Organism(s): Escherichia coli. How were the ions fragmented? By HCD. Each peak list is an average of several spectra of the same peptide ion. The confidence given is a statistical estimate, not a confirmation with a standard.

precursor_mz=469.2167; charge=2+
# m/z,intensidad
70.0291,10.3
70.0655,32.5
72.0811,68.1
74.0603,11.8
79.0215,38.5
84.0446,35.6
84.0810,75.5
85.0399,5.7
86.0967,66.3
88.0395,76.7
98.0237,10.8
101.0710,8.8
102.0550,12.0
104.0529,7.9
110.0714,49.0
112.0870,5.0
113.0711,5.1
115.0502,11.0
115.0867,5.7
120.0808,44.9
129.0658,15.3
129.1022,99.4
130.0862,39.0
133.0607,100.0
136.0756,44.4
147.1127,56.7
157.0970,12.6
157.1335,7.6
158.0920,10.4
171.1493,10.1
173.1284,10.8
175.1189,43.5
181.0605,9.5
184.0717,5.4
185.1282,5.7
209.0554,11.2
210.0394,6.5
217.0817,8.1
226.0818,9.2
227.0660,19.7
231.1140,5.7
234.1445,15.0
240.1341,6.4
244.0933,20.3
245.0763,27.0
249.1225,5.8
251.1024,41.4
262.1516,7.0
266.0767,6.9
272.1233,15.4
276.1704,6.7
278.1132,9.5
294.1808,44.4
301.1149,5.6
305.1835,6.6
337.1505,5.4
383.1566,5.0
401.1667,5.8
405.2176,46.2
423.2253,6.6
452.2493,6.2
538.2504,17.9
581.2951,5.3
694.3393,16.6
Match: DQGVDEFK
Reliability: 99%
Other contenders: -
Mods: none | Calculated mass: 936.4189 Da | Bond coverage: 6 of 7 | Order not fixed by the main ion series: D1-Q2
Identified fragments:
m/z 72.0811: Imm-V
m/z 84.0446: Imm-E-H2O
m/z 84.0810: Imm-K-NH3
m/z 88.0395: a1
m/z 101.0710: Imm-Q
m/z 102.0550: Imm-E
m/z 120.0808: Imm-F
m/z 129.1022: y1-H2O
m/z 130.0862: y1-NH3
m/z 147.1127: y1
m/z 226.0818: b2-H2O
m/z 227.0660: b2-NH3
m/z 244.0933: b2
m/z 272.1233: internal-GVD
m/z 276.1704: y2-H2O
m/z 294.1808: y2
m/z 301.1149: b3
m/z 383.1566: b4-NH3
m/z 401.1667: internal-GVDE
m/z 405.2176: y3-H2O
m/z 423.2253: y3
m/z 538.2504: y4
m/z 694.3393: y6